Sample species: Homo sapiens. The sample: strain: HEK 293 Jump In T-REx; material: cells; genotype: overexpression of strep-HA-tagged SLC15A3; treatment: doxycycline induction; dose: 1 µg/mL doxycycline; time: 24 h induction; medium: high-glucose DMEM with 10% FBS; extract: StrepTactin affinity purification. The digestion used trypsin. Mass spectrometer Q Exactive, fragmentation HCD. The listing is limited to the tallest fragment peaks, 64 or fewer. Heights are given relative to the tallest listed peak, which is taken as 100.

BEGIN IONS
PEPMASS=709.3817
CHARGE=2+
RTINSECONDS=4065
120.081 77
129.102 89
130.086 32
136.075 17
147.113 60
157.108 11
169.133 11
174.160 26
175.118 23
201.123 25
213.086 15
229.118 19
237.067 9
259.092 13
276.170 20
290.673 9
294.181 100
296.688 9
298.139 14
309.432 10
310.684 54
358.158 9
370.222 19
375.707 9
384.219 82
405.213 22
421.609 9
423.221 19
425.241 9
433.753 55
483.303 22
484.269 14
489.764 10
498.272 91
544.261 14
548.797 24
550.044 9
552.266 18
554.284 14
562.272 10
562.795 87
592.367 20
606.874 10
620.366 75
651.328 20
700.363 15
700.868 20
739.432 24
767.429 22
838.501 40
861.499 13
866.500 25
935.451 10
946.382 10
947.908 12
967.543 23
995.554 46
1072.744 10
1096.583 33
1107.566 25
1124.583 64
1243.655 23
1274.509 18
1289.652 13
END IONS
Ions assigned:
* 120.081 = immonium F
* 129.102 = y1-H2O+
* 130.086 = y1-NH3+
* 147.113 = y1+
* 201.123 = VE-CO internal
* 229.118 = VE internal
* 259.092 = EE internal
* 276.170 = y2-H2O+
* 294.181 = y2+
* 310.684 = b5++
* 358.158 = VEE internal
* 375.707 = b6-NH3++
* 384.219 = b6++
* 405.213 = y3-H2O+
* 423.221 = y3+
* 425.241 = b7-NH3++
* 433.753 = b7++
* 483.303 = b4+
* 489.764 = b8-NH3++
* 498.272 = b8++
* 552.266 = y4+
* 554.284 = b9-NH3++
* 562.795 = b9++
* 592.367 = a5+
* 620.366 = b5+
* 651.328 = y5+
* 700.868 = precursor-NH3++
* 739.432 = a6+
* 767.429 = b6+
* 838.501 = a7+
* 866.500 = b7+
* 935.451 = y7+
* 1096.583 = a9+
* 1107.566 = b9-NH3+
* 1124.583 = b9+
* 1243.655 = y10-H2O+
Candidates, best first:
- RLVNHFVEEFK - 99%
Mods: none
Molecular formula: C66H100N18O17
Theoretical neutral mass: 1416.7514 Da
Precursor mass error: -1.8 ppm
Explained intensity: 76%
Bonds covered: 7 of 10
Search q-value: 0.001
From protein: Heat shock 70 kDa protein 1A (HSPA1A, P0DMV8)
Observed mass: 1416.749 Da
Stretches of unproven order: R1-N4